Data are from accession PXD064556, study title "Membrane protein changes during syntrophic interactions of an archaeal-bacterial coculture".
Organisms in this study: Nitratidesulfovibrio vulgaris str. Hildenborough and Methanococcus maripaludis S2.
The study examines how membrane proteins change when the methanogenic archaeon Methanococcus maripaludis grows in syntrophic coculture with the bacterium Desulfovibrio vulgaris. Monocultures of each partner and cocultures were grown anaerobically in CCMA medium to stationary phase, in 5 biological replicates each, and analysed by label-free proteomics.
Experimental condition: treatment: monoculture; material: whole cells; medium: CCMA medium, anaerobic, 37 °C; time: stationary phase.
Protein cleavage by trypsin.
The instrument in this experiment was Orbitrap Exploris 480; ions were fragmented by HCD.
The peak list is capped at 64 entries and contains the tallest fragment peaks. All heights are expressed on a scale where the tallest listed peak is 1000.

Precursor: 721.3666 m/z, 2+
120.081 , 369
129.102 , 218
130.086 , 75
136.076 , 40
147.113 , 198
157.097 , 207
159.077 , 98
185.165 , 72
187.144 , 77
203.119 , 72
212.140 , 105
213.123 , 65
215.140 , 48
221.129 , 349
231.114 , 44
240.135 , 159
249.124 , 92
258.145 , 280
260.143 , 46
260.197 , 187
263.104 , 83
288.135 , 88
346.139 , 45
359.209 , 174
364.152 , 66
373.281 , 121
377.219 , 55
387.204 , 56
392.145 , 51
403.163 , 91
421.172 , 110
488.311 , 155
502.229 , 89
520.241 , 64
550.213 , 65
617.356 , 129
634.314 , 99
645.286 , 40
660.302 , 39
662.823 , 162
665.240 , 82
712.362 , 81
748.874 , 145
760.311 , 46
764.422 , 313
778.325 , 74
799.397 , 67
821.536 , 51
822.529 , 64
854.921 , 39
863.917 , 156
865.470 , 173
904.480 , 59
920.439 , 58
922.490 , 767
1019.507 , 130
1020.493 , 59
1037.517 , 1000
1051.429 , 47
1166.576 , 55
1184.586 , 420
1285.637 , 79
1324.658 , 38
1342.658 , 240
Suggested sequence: VGTFDGTFEDILK (0.99)
Chemical formula: C66H100N14O22; Explained intensity: 79%; From protein: Dinuclear metal center YbgI/SA1388 family protein (MMP0053, Q6M164); Position in protein: 132-144; Observed mass: 1440.719 Da
Assigned peaks:
120.081 → Imm-F
129.102 → a2
130.086 → y1-NH3
147.113 → y1
157.097 → b2
159.077 → GT internal
221.129 → TF-CO internal
231.114 → TF-H2O internal
240.135 → b3-H2O
249.124 → TF internal
258.145 → b3
260.197 → y2
263.104 → FD internal
346.139 → TFD-H2O internal
364.152 → TFD internal
373.281 → y3
387.204 → b4-H2O
392.145 → FED internal
421.172 → GTFD internal
488.311 → y4
502.229 → b5-H2O
520.241 → b5
617.356 → y5
634.314 → y11-H2O^2
660.302 → b7-H2O
662.823 → y12-H2O^2
712.362 → precursor-H2O^2
764.422 → y6
865.470 → y7
904.480 → y8-H2O
922.490 → y8
1019.507 → y9-H2O
1020.493 → y9-NH3
1037.517 → y9
1051.429 → b10-H2O
1166.576 → y10-H2O
1184.586 → y10
1285.637 → y11
1342.658 → y12